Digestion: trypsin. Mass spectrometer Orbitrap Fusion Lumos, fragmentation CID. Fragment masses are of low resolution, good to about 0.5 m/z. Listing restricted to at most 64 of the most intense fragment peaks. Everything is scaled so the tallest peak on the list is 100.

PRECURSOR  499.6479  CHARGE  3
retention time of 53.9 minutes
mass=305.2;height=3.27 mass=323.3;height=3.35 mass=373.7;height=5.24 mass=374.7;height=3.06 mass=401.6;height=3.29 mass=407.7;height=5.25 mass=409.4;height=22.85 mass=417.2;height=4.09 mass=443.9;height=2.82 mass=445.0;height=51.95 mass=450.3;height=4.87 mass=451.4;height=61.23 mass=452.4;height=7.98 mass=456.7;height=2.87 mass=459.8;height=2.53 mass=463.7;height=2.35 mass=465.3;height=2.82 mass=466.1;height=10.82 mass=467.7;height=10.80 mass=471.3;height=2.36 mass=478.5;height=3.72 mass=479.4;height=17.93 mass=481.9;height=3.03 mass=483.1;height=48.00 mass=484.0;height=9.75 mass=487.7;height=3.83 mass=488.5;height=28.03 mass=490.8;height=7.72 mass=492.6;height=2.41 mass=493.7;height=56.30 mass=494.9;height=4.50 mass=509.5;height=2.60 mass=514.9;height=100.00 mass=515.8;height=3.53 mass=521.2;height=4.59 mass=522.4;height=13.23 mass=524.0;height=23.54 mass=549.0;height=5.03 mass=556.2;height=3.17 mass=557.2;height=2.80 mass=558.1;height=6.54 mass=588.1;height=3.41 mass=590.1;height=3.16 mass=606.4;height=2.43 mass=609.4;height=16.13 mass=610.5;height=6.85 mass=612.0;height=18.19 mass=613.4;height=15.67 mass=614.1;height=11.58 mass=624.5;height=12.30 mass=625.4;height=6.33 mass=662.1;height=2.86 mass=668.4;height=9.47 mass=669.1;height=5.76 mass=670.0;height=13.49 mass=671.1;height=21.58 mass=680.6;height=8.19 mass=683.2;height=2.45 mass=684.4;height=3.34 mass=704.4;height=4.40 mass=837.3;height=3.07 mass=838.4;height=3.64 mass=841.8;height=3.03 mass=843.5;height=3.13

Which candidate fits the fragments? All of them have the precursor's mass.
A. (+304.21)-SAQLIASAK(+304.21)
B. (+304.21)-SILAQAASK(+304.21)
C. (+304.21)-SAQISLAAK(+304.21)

It's A: (+304.21)-SAQLIASAK(+304.21).

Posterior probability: 99%
What each peak is: b(5)++ = 409.4; b(6)++ = 445.0; y(1) = 451.4; y(1) M+1 = 452.4; b(7)-H2O++ = 479.4; b(7)++ = 488.5; precursor-H2O+++ = 493.7; b(8)-H2O++ = 514.9; y(2) = 522.4; b(8)++ = 524.0; y(3) = 609.4; y(3) M+1 = 610.5; y(4) = 680.6; b(4) = 704.4